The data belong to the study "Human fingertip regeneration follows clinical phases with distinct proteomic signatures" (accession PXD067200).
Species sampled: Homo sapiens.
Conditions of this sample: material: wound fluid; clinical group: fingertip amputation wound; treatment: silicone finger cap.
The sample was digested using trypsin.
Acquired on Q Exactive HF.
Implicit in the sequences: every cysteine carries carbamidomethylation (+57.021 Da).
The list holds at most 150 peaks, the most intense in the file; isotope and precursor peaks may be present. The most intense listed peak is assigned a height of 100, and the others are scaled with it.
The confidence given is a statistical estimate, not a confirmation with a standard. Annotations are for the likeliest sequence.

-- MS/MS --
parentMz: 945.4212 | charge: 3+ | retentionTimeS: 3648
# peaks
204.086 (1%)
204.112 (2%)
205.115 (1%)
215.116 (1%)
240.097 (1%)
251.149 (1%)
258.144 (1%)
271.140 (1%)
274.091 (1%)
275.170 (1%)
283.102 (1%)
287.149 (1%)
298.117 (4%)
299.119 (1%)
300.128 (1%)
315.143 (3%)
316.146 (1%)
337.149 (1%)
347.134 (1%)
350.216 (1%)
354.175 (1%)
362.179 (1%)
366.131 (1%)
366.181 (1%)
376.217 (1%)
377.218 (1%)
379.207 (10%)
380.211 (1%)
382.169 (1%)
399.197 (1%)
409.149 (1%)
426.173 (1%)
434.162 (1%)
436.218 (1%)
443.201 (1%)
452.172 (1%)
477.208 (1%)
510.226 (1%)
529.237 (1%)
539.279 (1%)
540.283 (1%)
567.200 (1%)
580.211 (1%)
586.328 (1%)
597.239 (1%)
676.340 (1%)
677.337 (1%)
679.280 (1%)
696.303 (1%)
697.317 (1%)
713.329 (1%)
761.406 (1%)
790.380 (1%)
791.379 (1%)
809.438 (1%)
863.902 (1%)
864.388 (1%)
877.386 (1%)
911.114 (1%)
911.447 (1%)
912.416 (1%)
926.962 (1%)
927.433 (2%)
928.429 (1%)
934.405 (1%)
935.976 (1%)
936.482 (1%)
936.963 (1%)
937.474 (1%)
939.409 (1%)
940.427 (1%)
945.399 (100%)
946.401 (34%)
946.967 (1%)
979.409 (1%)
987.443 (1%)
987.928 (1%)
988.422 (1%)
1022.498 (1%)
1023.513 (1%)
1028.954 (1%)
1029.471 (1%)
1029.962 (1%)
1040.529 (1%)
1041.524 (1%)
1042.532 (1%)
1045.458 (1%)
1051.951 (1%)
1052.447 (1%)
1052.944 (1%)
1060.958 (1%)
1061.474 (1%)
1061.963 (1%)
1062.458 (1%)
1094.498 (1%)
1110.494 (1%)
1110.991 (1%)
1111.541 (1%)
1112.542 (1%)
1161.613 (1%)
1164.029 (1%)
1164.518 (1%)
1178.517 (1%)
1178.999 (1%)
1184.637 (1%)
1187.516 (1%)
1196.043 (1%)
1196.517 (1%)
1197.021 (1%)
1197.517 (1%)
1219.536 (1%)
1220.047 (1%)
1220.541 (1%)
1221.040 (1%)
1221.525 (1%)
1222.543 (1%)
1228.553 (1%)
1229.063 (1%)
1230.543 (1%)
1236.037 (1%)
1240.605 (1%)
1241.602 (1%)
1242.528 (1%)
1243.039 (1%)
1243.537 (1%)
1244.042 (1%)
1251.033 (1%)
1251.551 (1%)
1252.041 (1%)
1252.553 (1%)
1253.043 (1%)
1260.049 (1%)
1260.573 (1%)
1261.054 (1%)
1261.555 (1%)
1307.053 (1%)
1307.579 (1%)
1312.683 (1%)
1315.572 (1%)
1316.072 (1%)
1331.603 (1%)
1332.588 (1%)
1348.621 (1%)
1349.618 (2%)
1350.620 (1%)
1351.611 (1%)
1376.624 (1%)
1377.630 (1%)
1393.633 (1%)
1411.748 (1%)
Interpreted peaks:
  275.170 y2 +QK
  376.217 y3 +T
  539.279 y4 +Y
  676.340 y5 +H
  790.380 y6 +N
  927.433 y7 +H
  1040.529 y8 +L
  1111.541 y9 +A
  1240.605 y10 +E
  1393.633 y11 +H(+15.99)
  863.902 y14^2 +SVM(+15.99)
  987.443 y16^2 +SC
  1060.958 y17^2 +F
  1110.494 y18^2 +V
  1196.043 y20^2 +GN
  1260.573 y21^2 +E
  315.143 b2 +WQ
  258.144 y2-NH3
  1022.498 y8-H2O
  1376.624 y11-NH3
  1051.951 y17-H2O^2
  1164.029 y20-CH4SO^2
  1187.516 y20-NH3^2
  1228.553 y21-CH4SO^2
  1251.551 y21-H2O^2
  1315.572 y22-H2O^2
  298.117 b2-NH3
  426.173 b3-H2O
  597.239 b5-H2O
  696.303 b6-H2O
  287.149 a2
  939.409 precursor-H2O^3
  271.140 int(GNV)
  347.134 int(CSV)
  299.119 b2-NH3 iso1
  316.146 b2 iso1
  377.218 y3 iso1
  540.283 y4 iso1
  677.337 y5 iso1
  791.379 y6 iso1
  928.429 y7 iso1
  1041.524 y8 iso1
  1042.532 y8 iso2
  1052.447 y17-H2O^2 iso1
  1052.944 y17-H2O^2 iso2
  1110.991 y18^2 iso1
  1112.542 y9 iso1
  1229.063 y21-CH4SO^2 iso1
  1241.602 y10 iso1
  1316.072 y22-H2O^2 iso1
  1377.630 y11-NH3 iso1
Call: WQEGNVFSCSVM(+15.99)H(+15.99)EALHNHYTQK [likely, 75%]
Precursor neutral mass: 2833.242 Da